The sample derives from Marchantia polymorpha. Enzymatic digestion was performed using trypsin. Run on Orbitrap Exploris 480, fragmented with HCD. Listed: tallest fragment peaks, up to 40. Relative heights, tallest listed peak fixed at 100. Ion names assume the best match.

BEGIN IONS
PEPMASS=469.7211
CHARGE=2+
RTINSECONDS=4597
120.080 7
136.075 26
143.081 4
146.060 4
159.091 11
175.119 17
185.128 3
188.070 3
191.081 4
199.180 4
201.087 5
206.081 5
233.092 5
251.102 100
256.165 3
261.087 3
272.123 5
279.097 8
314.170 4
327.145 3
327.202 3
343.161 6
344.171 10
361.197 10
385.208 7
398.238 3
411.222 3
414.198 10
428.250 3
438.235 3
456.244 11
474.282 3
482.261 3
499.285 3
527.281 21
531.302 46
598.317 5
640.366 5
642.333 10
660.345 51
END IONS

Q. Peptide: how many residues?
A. Number of residues: 7.

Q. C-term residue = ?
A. R, arginine.

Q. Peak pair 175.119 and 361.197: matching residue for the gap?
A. Subtraction gives 186.078, which matches the residue mass of tryptophan (W) (186.079).

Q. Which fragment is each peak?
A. 175.119 (y1 +R); 361.197 (y2 +W); 474.282 (y3 +I); 531.302 (y4 +G); 660.345 (y5 +E); 279.097 (b2 +DY); 344.171 (y2-NH3); 642.333 (y5-H2O); 261.087 (b2-H2O); 251.102 (a2); 136.075 (imm(Y)); 159.091 (imm(W))

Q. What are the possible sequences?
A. DYEGIWR (99%)

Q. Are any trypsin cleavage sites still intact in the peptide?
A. No missed sites.

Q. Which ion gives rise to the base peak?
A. What appears at m/z 251.102 is a2, namely the first 2 residues (DY), charge 1+, minus CO.